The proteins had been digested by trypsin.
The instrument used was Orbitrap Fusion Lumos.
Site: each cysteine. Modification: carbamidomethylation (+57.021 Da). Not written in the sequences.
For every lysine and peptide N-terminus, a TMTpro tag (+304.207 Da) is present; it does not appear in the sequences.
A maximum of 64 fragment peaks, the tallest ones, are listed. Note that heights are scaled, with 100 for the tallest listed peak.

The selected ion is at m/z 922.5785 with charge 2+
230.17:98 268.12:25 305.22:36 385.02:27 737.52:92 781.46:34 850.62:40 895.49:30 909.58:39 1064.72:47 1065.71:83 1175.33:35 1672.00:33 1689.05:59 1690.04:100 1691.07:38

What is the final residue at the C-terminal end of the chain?
Lysine, written K.

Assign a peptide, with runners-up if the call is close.
KIVDQNSK (confidence 98%)

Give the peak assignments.
b1 737.52, b4 1064.72, b2 850.62, y5 895.49